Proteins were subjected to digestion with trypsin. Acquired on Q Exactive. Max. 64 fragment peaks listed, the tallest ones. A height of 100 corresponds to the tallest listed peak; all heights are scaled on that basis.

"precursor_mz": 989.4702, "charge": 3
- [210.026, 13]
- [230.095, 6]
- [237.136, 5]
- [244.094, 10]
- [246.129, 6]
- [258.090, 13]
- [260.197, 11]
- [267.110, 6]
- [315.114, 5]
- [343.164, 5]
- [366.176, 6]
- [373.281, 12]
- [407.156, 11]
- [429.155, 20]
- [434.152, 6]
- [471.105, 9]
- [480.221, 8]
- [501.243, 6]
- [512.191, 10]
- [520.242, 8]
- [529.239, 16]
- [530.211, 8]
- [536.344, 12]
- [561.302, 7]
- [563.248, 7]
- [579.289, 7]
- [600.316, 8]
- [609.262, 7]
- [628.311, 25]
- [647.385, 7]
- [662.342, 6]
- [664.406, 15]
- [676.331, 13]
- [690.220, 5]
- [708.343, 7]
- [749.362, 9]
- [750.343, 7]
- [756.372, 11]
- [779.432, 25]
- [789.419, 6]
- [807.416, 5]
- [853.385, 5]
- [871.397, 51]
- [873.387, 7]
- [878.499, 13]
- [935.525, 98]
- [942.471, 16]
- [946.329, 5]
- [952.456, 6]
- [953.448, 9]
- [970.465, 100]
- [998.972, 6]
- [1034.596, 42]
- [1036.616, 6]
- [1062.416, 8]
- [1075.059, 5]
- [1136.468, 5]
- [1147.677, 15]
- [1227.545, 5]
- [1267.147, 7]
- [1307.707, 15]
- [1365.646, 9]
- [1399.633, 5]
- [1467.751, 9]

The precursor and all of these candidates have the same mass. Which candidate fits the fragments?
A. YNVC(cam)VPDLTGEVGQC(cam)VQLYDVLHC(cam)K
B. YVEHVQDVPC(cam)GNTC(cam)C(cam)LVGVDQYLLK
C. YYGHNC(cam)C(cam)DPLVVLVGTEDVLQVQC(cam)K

It is B, YVEHVQDVPC(cam)GNTC(cam)C(cam)LVGVDQYLLK. b and y ions matched: 0 for A, 19 for B and 1 for C.

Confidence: confident, 99%
Interpreted peaks: 230.095 is int(PC(cam)-CO), 237.136 is int(HV), 244.094 is int(QD), 258.090 is int(PC(cam)), 260.197 is y_2, 267.110 is int(EH), 315.114 is int(PC(cam)G), 343.164 is int(VQD), 366.176 is int(VEH), 373.281 is y_3, 407.156 is int(DQY), 429.155 is int(PC(cam)GN), 434.152 is int(C(cam)C(cam)L), 480.221 is int(HVQD), 501.243 is a_4, 520.242 is int(DQYL), 529.239 is b_4, 536.344 is y_4, 600.316 is a_5, 628.311 is b_5, 647.385 is y_5-NH3, 664.406 is y_5, 750.343 is b_13++, 756.372 is b_6, 779.432 is y_6, 853.385 is b_7-H2O, 871.397 is b_7, 878.499 is y_7, 935.525 is y_8, 942.471 is a_8, 952.456 is b_8-H2O, 953.448 is b_8-NH3, 970.465 is b_8, 998.972 is y_17++, 1034.596 is y_9, 1147.677 is y_10, 1227.545 is b_10, 1307.707 is y_11, 1467.751 is y_12